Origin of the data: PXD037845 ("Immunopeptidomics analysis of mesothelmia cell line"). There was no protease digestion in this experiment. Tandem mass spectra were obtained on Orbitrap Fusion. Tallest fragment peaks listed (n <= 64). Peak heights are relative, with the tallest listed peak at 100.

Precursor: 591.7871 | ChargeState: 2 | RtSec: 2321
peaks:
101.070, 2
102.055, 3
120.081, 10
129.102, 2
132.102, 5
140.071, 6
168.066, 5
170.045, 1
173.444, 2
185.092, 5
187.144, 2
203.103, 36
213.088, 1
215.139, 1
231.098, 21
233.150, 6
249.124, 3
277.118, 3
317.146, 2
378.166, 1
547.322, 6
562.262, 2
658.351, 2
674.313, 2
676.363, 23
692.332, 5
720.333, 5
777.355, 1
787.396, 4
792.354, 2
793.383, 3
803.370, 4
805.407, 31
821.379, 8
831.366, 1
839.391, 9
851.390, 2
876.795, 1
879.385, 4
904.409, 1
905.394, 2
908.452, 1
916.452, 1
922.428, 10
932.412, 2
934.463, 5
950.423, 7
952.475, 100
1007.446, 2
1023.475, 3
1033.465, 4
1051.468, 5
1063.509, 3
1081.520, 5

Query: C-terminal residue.
Leucine or isoleucine [L/I].

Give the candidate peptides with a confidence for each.
TEFEERSATI
Chance of being right: 99%

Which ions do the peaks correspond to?
102.055 [E immonium]; 120.081 [F immonium]; 132.102 [y1]; 203.103 [a2]; 213.088 [b2-H2O]; 215.139 [y2-H2O]; 231.098 [b2]; 233.150 [y2]; 249.124 [int EF-CO]; 277.118 [int EF]; 378.166 [b3]; 547.322 [y5]; 562.262 [int FEER]; 658.351 [y6-H2O]; 676.363 [y6]; 787.396 [y7-H2O]; 792.354 [b6]; 805.407 [y7]; 851.390 [a7]; 879.385 [b7]; 922.428 [a8]; 932.412 [b8-H2O]; 934.463 [y8-H2O]; 950.423 [b8]; 952.475 [y8]; 1023.475 [a9]; 1033.465 [b9-H2O]; 1051.468 [b9]; 1063.509 [y9-H2O]; 1081.520 [y9]

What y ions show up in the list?
y1, y2, y5, y6, y7, y8 and y9.